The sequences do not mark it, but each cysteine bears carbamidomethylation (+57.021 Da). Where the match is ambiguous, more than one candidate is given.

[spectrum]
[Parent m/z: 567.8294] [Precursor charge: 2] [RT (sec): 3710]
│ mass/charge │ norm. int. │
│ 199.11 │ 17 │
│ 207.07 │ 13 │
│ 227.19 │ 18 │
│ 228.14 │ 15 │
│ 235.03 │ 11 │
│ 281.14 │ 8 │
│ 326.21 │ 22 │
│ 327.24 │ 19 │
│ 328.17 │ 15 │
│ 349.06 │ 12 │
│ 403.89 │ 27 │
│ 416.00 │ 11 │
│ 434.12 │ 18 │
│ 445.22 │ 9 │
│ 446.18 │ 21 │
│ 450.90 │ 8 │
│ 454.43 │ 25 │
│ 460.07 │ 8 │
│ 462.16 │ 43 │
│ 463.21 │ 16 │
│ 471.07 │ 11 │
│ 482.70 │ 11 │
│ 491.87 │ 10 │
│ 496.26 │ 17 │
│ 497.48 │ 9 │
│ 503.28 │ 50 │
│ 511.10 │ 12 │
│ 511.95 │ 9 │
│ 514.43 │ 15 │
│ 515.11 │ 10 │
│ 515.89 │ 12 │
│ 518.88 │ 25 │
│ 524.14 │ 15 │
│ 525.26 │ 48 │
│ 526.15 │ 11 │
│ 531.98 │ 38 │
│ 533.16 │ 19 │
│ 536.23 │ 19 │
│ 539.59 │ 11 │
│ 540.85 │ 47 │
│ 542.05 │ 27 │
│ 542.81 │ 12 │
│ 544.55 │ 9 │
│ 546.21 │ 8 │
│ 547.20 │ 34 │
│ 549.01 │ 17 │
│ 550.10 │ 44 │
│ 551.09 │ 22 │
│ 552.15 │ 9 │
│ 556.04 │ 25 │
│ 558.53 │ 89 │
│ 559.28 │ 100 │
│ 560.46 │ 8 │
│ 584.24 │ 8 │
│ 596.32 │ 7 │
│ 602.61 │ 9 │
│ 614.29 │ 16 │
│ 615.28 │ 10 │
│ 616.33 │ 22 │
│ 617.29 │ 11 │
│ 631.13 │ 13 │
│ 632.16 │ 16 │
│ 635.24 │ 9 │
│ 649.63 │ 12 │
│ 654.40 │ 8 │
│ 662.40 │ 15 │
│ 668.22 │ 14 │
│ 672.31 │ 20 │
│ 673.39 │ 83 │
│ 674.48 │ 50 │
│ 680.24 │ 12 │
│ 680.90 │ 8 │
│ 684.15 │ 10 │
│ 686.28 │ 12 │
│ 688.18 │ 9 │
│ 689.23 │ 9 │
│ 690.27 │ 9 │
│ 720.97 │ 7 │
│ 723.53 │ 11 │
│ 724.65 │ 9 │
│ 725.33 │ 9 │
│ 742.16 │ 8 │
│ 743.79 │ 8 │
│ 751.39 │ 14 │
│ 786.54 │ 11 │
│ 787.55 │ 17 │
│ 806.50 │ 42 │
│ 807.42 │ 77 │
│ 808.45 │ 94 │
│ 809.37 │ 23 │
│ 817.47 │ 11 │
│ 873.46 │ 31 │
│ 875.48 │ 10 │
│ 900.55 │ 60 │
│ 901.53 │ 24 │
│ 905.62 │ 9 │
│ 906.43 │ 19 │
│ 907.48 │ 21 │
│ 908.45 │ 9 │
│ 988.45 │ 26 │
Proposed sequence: SFNIGLGSVIK
Probability: 0.99
Could also be: none
Molecular formula: C52H87N13O15; Error: -0.2 ppm; Matched intensity: 27%; Stretches of unproven order: S1-F2, S8-V9
Assigned peaks: a2 (207.07) | b2 (235.03) | b3 (349.06) | b4-NH3 (445.22) | y4 (446.18) | y9++ (450.90) | b4 (462.16) | b4 iso1 (463.21) | y5 (503.28) | prec-H2O++ (558.53) | b6-H2O (614.29) | y6 (616.33) | y6 iso1 (617.29) | b7-NH3 (672.31) | y7 (673.39) | b7 (689.23) | y8 (786.54) | b9 (875.48) | y9 (900.55) | y9 iso1 (901.53) | b10 (988.45)

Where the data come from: Proteolysis: trypsin. Which fragmentation method? CID. Fragments were measured at unit resolution, so match them within 0.5 m/z.